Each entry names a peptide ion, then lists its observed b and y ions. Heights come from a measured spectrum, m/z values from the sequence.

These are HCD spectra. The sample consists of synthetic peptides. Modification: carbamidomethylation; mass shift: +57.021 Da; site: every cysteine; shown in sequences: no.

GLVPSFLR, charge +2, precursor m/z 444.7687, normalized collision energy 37
[171.113,36.0] "b2"; [175.119,24.0] "y1"; [270.181,2.0] "b3"; [288.203,4.0] "y2"; [310.182,15.0] "y5 2+"; [435.271,12.0] "y3"; [522.303,44.0] "y4"; [601.334,7.0] "b6"; [619.356,100.0] "y5"; [718.425,6.0] "y6"

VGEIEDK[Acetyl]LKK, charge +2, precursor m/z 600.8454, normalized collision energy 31
[147.113,15.0] "y1"; [157.097,32.0] "b2"; [275.208,14.0] "y2"; [286.140,58.0] "b3"; [388.292,7.0] "y3"; [399.224,9.0] "b4"; [401.737,3.0] "y6 2+"; [458.279,26.0] "y7 2+"; [522.800,20.0] "y8 2+"; [528.266,8.0] "b5"
[551.311,100.0] "y9 2+"; [558.397,17.0] "y4"; [643.293,2.0] "b6"; [673.424,27.0] "y5"; [802.467,67.0] "y6"; [813.399,3.0] "b7"; [915.551,41.0] "y7"; [926.483,3.0] "b8"; [1044.594,12.0] "y8"; [1054.578,1.0] "b9"
[1101.615,34.0] "y9"

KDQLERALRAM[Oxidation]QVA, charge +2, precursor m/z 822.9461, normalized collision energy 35
[189.123,7.4] "y2"; [244.129,18.5] "b2"; [372.188,7.4] "b3"; [485.272,7.4] "b4"; [516.293,14.8] "y9 2+"; [555.823,29.6] "b9 2+"; [591.341,7.4] "b10 2+"; [614.314,11.1] "b5"; [637.356,3.7] "y11 2+"; [664.859,14.8] "b11 2+"
[701.385,100.0] "y12 2+"; [728.888,7.4] "b12 2+"; [758.899,3.7] "y13 2+"; [770.416,25.9] "b6"; [778.422,11.1] "b13 2+"; [804.440,3.7] "y7"; [841.453,7.4] "b7"; [875.477,7.4] "y8"; [954.537,7.4] "b8"

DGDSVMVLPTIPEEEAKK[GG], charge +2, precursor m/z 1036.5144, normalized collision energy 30
[288.083,4.0] "b3"; [375.115,6.0] "b4"; [389.251,4.0] "y2"; [460.288,4.0] "y3"; [474.183,11.0] "b5"; [605.224,20.0] "b6"; [628.330,4.0] "y10 2+"; [684.872,1.0] "y11 2+"; [704.292,21.0] "b7"; [718.373,3.0] "y5"
[817.376,6.0] "b8"; [914.429,1.0] "b9"; [944.468,56.0] "y7"; [1057.552,5.0] "y8"; [1158.600,4.0] "y9"; [1255.653,100.0] "y10"; [1368.737,28.0] "y11"; [1467.805,7.0] "y12"; [1598.846,6.0] "y13"

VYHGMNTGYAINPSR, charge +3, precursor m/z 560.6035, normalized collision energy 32
[175.119,16.0] "y1"; [180.106,5.0] "y3 2+"; [237.127,3.0] "y4 2+"; [262.151,4.0] "y2"; [293.669,4.0] "y5 2+"; [359.204,62.0] "y3"; [400.198,9.0] "b3"; [402.179,2.0] "b7 2+"; [430.690,6.0] "b8 2+"; [457.219,9.0] "b4"
[473.247,100.0] "y4"; [512.221,4.0] "b9 2+"; [586.331,81.0] "y5"; [588.260,6.0] "b5"; [657.368,77.0] "y6"; [702.303,11.0] "b6"; [803.350,5.0] "b7"; [820.431,29.0] "y7"; [860.372,45.0] "b8"; [877.453,13.0] "y8"
[1023.435,25.0] "b9"; [1094.472,27.0] "b10"; [1207.556,3.0] "b11"

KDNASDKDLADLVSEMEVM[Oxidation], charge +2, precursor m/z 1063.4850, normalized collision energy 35
[166.053,100.0] "y1"; [244.129,11.0] "b2"; [265.122,61.0] "y2"; [358.172,4.0] "b3"; [429.209,6.0] "b4"; [494.241,2.0] "b9 2+"; [516.241,6.0] "b5"; [525.205,3.0] "y4"; [529.759,4.0] "b10 2+"; [587.273,10.0] "b11 2+"
[631.268,17.0] "b6"; [643.815,6.0] "b12 2+"; [693.349,1.0] "b13 2+"; [759.363,6.0] "b7"; [801.386,1.0] "b15 2+"; [874.390,5.0] "b8"; [987.474,4.0] "b9"; [1058.511,3.0] "b10"

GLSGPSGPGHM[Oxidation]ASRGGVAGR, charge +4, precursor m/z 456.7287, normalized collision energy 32
[171.113,42.0] "b2"; [175.119,6.0] "y1"; [258.145,10.0] "b3"; [303.178,1.0] "y3"; [315.166,1.0] "b4"; [372.189,6.0] "y11 3+"; [380.215,4.0] "y8 2+"; [391.196,1.0] "y12 3+"; [415.733,15.0] "y9 2+"; [423.547,32.0] "y13 3+"
[424.206,10.0] "b10 2+"; [436.875,2.0] "b14 3+"; [442.555,52.0] "y14 3+"; [471.565,44.0] "y15 3+"; [474.890,8.0] "b16 3+"; [489.251,18.0] "y10 2+"; [503.916,100.0] "y16 3+"; [516.289,8.0] "y6"; [522.923,53.0] "y17 3+"; [551.934,39.0] "y18 3+"
[557.780,15.0] "y11 2+"; [586.291,19.0] "y12 2+"; [634.817,74.0] "y13 2+"; [654.809,7.0] "b14 2+"; [663.328,72.0] "y14 2+"; [706.844,69.0] "y15 2+"; [711.831,5.0] "b16 2+"; [755.371,9.0] "y16 2+"

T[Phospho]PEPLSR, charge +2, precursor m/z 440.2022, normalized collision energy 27
[175.119,2.0] "y1"; [236.648,8.0] "y4 2+"; [262.151,4.0] "y2"; [279.074,2.0] "b2"; [349.695,30.0] "y6 2+"; [375.235,2.0] "y3"; [408.117,2.0] "b3"; [472.288,100.0] "y4"; [601.330,23.0] "y5"; [698.383,43.0] "y6"